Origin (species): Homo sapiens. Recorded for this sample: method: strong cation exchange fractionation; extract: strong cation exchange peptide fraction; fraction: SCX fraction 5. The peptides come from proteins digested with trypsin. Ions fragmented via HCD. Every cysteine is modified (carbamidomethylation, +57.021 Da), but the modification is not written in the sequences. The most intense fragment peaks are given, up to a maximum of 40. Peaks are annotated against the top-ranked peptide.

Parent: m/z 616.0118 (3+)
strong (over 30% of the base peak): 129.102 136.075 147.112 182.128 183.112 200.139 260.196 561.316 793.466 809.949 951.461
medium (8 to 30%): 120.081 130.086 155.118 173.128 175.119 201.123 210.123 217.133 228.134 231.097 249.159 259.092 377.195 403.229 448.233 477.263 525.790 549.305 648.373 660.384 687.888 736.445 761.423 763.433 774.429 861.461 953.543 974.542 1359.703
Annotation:
200.139,a_2
809.949,y_14 2+
260.196,y_2
129.102,y_1-H2O
147.112,y_1
210.123,b_2-H2O
228.134,b_2
120.081,immonium F
648.373,y_6-H2O
761.423,y_13 2+
130.086,y_1-NH3
763.433,y_7
Likeliest peptide: QVPFNEVRLPPPPDIK (prob. 90%)
Modifications: none
Elemental formula: C86H136N22O23
Backbone bonds with an ion: 5 of 15
Stretches of unproven order: Q1-V2, F4-L9, P10-D14